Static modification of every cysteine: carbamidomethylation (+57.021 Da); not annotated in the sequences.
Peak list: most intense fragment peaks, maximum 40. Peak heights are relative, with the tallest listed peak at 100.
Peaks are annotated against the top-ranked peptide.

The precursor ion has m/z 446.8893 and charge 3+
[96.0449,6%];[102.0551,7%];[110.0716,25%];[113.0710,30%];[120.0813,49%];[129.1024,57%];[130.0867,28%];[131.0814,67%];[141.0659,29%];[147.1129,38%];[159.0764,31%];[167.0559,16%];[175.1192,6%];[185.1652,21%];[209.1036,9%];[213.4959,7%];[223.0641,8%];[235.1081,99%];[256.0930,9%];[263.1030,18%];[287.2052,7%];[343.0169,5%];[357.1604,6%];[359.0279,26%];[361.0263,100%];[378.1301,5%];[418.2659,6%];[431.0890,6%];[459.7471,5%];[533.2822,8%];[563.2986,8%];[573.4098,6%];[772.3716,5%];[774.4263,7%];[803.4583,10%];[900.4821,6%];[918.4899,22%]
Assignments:
147.1129 → y(1) +K
573.4098 → y(5)
287.2052 → y(5)++
803.4583 → y(7) +DD
918.4899 → y(8) +D
459.7471 → y(8)++
533.2822 → y(9)++ +F
159.0764 → b(2) +GT
129.1024 → y(1)-H2O
130.0867 → y(1)-NH3
900.4821 → y(8)-H2O
141.0659 → b(2)-H2O
256.0930 → b(3)-H2O
131.0814 → a(2)
378.1301 → int(DFD)
120.0813 → Imm-F
Sequences that fit: {"GTDFDDDGKLKK": "99%"}
PTMs: none
Formula: C57H91N15O22
Monoisotopic mass: 1337.6463 Da
Precursor mass error: -0.2 ppm

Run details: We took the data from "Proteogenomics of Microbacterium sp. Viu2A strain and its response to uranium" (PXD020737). This one is from Microbacterium sp. Conditions of this sample: strain: Viu2A. The proteins underwent trypsin digestion. The mass spectrometer used for acquisition was Q Exactive HF.